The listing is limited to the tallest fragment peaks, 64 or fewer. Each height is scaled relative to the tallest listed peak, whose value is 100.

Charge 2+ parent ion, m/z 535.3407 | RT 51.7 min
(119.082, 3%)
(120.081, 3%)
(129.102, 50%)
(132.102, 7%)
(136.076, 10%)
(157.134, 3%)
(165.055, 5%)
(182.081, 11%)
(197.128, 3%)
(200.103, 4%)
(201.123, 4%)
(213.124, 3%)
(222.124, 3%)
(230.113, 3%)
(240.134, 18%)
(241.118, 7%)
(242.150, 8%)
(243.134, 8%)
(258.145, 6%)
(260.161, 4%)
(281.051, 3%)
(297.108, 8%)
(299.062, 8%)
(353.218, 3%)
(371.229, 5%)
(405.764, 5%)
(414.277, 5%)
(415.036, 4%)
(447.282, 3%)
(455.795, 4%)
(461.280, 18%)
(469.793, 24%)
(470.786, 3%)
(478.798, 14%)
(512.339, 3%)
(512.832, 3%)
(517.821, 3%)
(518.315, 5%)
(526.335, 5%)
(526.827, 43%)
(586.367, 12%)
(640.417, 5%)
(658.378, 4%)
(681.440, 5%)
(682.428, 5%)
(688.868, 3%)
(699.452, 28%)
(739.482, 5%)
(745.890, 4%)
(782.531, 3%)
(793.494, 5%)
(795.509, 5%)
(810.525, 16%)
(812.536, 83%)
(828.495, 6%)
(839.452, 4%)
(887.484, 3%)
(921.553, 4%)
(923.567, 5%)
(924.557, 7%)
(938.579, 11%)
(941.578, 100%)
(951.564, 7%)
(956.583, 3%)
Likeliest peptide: KELLRVAQI
ID confidence: confident, 99%
Modifications: none | Chemical formula: C48H88N14O13 | Calculated monoisotopic mass: 1068.6655 Da | Error: +1.2 ppm | Source protein: ATP synthase peripheral stalk subunit OSCP, mitochondrial (ATP5PO, P48047) | Protein positions: 60-68 | Taxon: Homo sapiens | Measured neutral mass: 1068.667 Da | Order not fixed by the main ion series: none
Interpreted peaks: y1 at 132.102, AQ internal at 200.103, b2-H2O at 240.134, b2-NH3 at 241.118, y2-H2O at 242.150, y2-NH3 at 243.134, b2 at 258.145, y2 at 260.161, b3-H2O at 353.218, b3 at 371.229, b7^2 at 405.764, b8-NH3^2 at 461.280, b8^2 at 469.793, parent-H2O^2 at 526.335, parent-NH3^2 at 526.827, y5 at 586.367, b5 at 640.417, y6-NH3 at 682.428, y6 at 699.452, b6 at 739.482, b7-NH3 at 793.494, y7-NH3 at 795.509, b7 at 810.525, y7 at 812.536, b8-NH3 at 921.553, y8-H2O at 923.567, y8-NH3 at 924.557, b8 at 938.579, y8 at 941.578

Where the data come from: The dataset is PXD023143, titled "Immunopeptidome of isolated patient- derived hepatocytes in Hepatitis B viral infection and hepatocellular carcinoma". The analysed material came from Homo sapiens. The sample: extract: HLA-I bound peptides (immunoprecipitation). Protease treatment was omitted before the peptides were measured. Fragmentation by HCD; spectra measured on Orbitrap Fusion Lumos.